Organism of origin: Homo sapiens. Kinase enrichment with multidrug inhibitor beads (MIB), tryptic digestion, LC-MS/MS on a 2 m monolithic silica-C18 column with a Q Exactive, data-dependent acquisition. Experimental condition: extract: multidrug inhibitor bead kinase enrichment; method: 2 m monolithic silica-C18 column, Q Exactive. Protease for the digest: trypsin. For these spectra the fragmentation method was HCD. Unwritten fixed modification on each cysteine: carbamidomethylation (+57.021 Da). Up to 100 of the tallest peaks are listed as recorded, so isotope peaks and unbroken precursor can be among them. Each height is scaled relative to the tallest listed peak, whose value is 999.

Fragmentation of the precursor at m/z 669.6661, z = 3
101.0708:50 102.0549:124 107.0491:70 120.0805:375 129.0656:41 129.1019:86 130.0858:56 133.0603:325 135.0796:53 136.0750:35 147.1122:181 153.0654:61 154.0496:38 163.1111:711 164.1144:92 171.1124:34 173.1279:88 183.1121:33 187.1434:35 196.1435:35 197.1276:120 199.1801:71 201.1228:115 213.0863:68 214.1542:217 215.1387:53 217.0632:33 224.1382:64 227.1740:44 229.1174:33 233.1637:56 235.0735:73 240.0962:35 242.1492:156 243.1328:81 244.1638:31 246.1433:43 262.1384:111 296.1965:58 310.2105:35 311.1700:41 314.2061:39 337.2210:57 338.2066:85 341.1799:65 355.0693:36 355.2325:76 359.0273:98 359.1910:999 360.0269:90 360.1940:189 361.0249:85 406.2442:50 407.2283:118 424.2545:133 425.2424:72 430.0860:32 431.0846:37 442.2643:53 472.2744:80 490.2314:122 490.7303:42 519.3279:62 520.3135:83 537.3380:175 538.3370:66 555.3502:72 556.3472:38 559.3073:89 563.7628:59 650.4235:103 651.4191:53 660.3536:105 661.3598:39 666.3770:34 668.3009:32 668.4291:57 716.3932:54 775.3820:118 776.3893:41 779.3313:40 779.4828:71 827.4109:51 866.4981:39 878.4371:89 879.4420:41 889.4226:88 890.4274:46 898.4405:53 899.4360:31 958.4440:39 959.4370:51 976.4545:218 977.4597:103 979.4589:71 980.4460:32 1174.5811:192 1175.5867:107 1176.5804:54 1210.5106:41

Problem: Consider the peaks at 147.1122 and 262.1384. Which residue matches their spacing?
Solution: Delta = 115.0262; match: aspartate (D) (residue mass 115.0269).

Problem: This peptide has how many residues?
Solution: The peptide has 18 residues.

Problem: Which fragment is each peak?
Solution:
| m/z | ion |
|---|---|
| 147.1122 | y1 |
| 262.1384 | y2 |
| 359.1910 | y3 |
| 472.2744 | y4 |
| 559.3073 | y5 |
| 660.3536 | y6 |
| 775.3820 | y7 |
| 889.4226 | y8 |
| 976.4545 | y9 |
| 1210.5106 | y11 |
| 242.1492 | b2 |
| 355.2325 | b3 |
| 442.2643 | b4 |
| 555.3502 | b5 |
| 129.1019 | y1-18 |
| 130.0858 | y1-17 |
| 341.1799 | y3-18 |
| 958.4440 | y9-18 |
| 959.4370 | y9-17 |
| 224.1382 | b2-18 |
| 337.2210 | b3-18 |
| 338.2066 | b3-17 |
| 424.2545 | b4-18 |
| 425.2424 | b4-17 |
| 537.3380 | b5-18 |
| 650.4235 | b6-18 |
| 866.4981 | b8-18 |
| 101.0708 | a1 |
| 214.1542 | a2 |
| 173.1279 | int(IS-28) |
| 183.1121 | int(IS-18) |
| 199.1801 | int(II-28) |
| 201.1228 | int(IS) |
| 213.0863 | int(PD) |
| 215.1387 | int(LE-28) |
| 217.0632 | int(SM(+15.99)-18) |
| 227.1740 | int(II) |
| 235.0735 | int(SM(+15.99)) |
| 243.1328 | int(LE) |
| 296.1965 | int(IIS-18) |
| 314.2061 | int(IIS) |
| 102.0549 | immonium E |
| 360.1940 | y3 isotope |
| 538.3370 | b5-18 isotope |
| 661.3598 | y6 isotope |
| 776.3893 | y7 isotope |
| 890.4274 | y8 isotope |
| 977.4597 | y9 isotope |

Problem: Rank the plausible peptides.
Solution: QIISILESM(+15.99)SNDTSLPDK [99%]